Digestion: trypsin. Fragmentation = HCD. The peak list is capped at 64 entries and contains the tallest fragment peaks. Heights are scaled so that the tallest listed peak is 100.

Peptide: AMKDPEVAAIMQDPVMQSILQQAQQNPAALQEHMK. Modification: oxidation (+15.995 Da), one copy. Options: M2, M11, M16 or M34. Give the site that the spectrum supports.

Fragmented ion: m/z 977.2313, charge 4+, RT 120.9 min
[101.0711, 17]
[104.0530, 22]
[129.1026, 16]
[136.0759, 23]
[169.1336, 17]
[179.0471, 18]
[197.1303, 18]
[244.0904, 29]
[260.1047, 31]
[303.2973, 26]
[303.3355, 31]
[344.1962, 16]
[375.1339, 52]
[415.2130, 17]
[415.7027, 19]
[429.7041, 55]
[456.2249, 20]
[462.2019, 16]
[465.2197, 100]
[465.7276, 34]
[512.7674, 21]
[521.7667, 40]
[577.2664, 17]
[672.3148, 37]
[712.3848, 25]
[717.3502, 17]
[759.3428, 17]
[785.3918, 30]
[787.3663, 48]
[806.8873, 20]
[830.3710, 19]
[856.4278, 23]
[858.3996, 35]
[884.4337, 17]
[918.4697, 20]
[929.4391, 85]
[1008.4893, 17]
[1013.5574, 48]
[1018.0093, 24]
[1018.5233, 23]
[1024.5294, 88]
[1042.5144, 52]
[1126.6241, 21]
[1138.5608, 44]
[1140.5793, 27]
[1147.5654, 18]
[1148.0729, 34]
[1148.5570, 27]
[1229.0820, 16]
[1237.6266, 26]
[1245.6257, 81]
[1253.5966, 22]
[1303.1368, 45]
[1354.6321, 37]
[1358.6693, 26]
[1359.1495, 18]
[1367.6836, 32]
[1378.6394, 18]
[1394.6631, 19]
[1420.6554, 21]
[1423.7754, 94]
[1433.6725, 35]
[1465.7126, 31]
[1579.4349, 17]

The site of modification is M2; the peptide is AM(ox)KDPEVAAIMQDPVMQSILQQAQQNPAALQEHMK. The modification must be on M2, not on M11, to fit b8^2+ at 429.7041, b9^2+ at 465.2197 and b9 at 929.4391. Judged by b9^2+ at 465.2197, b9 at 929.4391 and y22^2+ at 1245.6257, the fit is to M2 and not to M16. There is a fit between b9^2+ at 465.2197, b9 at 929.4391 and y9 at 1024.5294 and M2, and none between b9^2+ at 465.2197, b9 at 929.4391 and y9 at 1024.5294 and M34.

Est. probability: 99%
Fragment matches:
101.0711  imm(Q)
104.0530  imm(M)
129.1026  y1-H2O
244.0904  int(QD)
260.1047  int(MQ)
375.1339  int(MQD)
415.2130  y3
429.7041  b8^2+
456.2249  b9-H2O^2+
462.2019  b4
465.2197  b9^2+
512.7674  y9^2+
521.7667  b10^2+
672.3148  y5
785.3918  y6
787.3663  b7
806.8873  b15^2+
856.4278  y7
858.3996  b8
929.4391  b9
1018.0093  y18^2+
1024.5294  y9
1042.5144  b10
1138.5608  y10
1147.5654  y20^2+
1148.0729  b21-H2O^2+
1148.5570  b21-NH3^2+
1237.6266  b12-CH4SO
1245.6257  y22^2+
1303.1368  y23^2+
1358.6693  y24-NH3^2+
1394.6631  y12
1465.7126  y13